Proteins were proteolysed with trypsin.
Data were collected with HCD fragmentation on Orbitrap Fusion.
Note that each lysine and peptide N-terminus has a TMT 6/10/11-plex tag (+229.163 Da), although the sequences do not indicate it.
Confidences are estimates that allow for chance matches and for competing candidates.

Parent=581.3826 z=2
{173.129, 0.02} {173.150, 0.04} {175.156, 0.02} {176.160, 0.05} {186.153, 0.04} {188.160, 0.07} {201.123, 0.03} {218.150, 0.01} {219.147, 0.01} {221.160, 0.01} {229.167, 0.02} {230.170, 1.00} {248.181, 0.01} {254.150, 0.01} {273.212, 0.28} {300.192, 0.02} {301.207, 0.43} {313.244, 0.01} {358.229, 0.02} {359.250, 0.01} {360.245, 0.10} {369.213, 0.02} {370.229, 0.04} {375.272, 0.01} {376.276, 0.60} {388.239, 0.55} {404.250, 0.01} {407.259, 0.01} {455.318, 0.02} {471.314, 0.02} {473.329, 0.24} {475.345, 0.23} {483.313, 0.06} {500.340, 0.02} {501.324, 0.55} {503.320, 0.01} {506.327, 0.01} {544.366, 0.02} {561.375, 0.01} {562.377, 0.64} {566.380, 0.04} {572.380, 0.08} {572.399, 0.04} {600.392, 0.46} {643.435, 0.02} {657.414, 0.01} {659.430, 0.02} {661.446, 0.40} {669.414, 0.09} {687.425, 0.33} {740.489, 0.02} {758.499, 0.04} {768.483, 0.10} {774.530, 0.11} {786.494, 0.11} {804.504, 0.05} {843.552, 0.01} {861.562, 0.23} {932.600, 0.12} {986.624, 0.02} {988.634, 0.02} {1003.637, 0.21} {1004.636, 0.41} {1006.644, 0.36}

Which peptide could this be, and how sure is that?
ASIVSVK
Confidence in the match: 99%

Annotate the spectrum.
173.129 internal-SI-CO; 201.123 internal-SI; 230.170 tag ion; 273.212 a1; 300.192 internal-SIV; 301.207 b1; 359.250 y1-NH3; 360.245 a2; 370.229 b2-H2O; 376.276 y1; 388.239 b2; 473.329 a3; 475.345 y2; 483.313 b3-H2O; 501.324 b3; 544.366 y3-H2O; 562.377 y3; 572.380 prec-H2O 2+; 572.399 a4; 600.392 b4; 643.435 y4-H2O; 659.430 a5; 661.446 y4; 669.414 b5-H2O; 687.425 b5; 758.499 a6; 768.483 b6-H2O; 774.530 y5; 786.494 b6; 843.552 y6-H2O; 861.562 y6

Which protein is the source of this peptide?
Bent, isoform F (bt, D1YSG0), residues 994 to 1000 (not unique: other genes encoding it, 1).

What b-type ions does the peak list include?
b1, b2, b3, b4, b5 and b6.